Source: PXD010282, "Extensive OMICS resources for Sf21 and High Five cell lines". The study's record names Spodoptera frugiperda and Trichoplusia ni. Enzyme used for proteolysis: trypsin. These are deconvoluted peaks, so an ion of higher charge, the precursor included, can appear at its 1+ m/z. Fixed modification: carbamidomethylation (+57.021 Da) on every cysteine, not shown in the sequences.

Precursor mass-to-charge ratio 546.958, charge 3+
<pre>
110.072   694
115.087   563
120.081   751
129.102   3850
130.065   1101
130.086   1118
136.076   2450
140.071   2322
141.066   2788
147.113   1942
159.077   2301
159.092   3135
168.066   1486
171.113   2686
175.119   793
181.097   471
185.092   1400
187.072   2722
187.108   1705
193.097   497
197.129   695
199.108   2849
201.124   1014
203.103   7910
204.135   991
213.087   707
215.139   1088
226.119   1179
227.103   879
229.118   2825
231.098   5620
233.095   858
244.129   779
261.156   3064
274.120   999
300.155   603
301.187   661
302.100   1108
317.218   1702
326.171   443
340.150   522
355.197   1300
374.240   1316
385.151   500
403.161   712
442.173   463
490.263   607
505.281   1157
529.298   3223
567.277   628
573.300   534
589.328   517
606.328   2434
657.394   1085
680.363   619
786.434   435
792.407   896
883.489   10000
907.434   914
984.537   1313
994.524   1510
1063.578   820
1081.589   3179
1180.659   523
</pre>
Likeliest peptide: TEIDVPTPEKPDLGK (99%)
PTMs: none
Explained intensity: 57%
Bond coverage: 11 of 14
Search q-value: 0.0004
Measured neutral mass: 1637.852 Da
Explained peaks:
mz,ion
147.113,y1
204.135,y2
317.218,y3
529.298,y5
657.394,y6
786.434,y7
883.489,y8
984.537,y9
1081.589,y10
1180.659,y11
231.098,b2
129.102,y1-18
130.086,y1-17
187.108,y2-17
1063.578,y10-18
213.087,b2-18
326.171,b3-18
203.103,a2
171.113,LG internal
181.097,PT-18 internal
197.129,VP internal
199.108,PT internal
201.124,ID-28 internal
227.103,PE internal
229.118,ID internal
355.197,PEK internal
567.277,PEKPD internal
680.363,PEKPDL internal